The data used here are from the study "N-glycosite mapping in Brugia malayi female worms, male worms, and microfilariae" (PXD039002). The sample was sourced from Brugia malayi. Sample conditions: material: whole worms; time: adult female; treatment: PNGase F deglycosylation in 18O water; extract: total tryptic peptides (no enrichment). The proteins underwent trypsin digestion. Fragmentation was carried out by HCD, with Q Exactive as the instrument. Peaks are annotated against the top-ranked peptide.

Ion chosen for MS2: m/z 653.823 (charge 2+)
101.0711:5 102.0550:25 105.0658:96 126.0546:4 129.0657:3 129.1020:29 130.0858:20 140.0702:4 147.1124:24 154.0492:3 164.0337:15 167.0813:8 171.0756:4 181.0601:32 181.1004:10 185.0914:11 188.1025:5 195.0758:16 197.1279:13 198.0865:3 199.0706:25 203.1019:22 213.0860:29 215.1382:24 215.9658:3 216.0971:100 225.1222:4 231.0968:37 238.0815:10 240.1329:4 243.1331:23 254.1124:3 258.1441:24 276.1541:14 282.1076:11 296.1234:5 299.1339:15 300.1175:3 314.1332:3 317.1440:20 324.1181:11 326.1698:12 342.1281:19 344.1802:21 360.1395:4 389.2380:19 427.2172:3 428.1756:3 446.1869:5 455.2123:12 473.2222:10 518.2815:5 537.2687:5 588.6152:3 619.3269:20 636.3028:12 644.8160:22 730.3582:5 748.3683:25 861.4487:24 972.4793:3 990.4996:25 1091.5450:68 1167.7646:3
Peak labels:
147.1124 y1 +K
276.1541 y2 +E
389.2380 y3 +L
518.2815 y4 +E
619.3269 y5 +T
748.3683 y6 +E
861.4487 y7 +L
990.4996 y8 +E
1091.5450 y9 +T
216.0971 b2 +SQ
317.1440 b3 +T
446.1869 b4 +E
129.1020 y1-H2O
130.0858 y1-NH3
258.1441 y2-H2O
730.3582 y6-H2O
972.4793 y8-H2O
537.2687 y9-H2O^2
198.0865 b2-H2O
199.0706 b2-NH3
299.1339 b3-H2O
300.1175 b3-NH3
428.1756 b4-H2O
188.1025 a2
644.8160 p-H2O^2
203.1019 internal TE-CO
213.0860 internal TE-H2O
215.1382 internal EL-CO
225.1222 internal EL-H2O
231.0968 internal TE
243.1331 internal EL
326.1698 internal TEL-H2O
342.1281 internal ETE-H2O
344.1802 internal TEL
360.1395 internal ETE
473.2222 internal TELE
101.0711 imm Q
102.0550 imm E
Assignment: SQTELETELEK
Match confidence: 99%
Close rivals: none in contention
PTMs: none
Intensity explained: 71%
Precursor neutral mass: 1305.631 Da